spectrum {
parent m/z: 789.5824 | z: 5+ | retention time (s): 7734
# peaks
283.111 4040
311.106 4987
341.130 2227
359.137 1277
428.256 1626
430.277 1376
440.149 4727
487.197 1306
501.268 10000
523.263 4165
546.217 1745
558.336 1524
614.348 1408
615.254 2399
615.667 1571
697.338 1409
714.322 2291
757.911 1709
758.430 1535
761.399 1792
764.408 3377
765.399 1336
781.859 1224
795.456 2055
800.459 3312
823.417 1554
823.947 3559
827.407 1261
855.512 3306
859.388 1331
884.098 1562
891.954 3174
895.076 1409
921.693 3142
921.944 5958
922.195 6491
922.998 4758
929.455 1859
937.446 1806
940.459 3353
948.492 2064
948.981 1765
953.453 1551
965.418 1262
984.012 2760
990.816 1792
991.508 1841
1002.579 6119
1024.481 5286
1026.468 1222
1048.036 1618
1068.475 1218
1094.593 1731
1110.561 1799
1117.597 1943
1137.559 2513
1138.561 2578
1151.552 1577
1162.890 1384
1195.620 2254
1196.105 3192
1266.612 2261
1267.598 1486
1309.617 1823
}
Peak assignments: y4 (430.277), y5 +Q (558.336), y8 +PSL (855.512), y8^2 (428.256), y9 +F (1002.579), y10 +D (1117.597), y15^2 (823.417), y16^2 +H (891.954), y17^2 +L (948.492), y18^2 +A (984.012), y19^2 +Q (1048.036), y26^3 (929.455), y28^3 +LA (990.816), y21-17^2 (1151.552), internal C(+57.02)PT-18 (341.130), internal C(+57.02)PT (359.137), internal PTC(+57.02)Q (487.197), internal PTC(+57.02)QQ (615.254), internal PTC(+57.02)QQV (714.322)
Peptide: VC(+57.02)PTC(+57.02)QQVLAHGDASSHQALHAARDDDFPSLQAIAR via the M+1 peak - 0.90
Calculated monoisotopic mass: 3941.8650 Da; Protein match: E3 ubiquitin-protein ligase ZNF598 (ZNF598, Q86UK7); Location: 866-901; Taxon: Homo sapiens; Observed mass: 3942.876 Da (M+1 peak); Stretches of unproven order: V1-V8, L9-A10, H11-H17, A22-D26, P29-L31, A33-R36

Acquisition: Taxonomy: Homo sapiens. The sample: material: cell line; strain: OVCAR5. Digest: trypsin. Peptide fragmentation: HCD.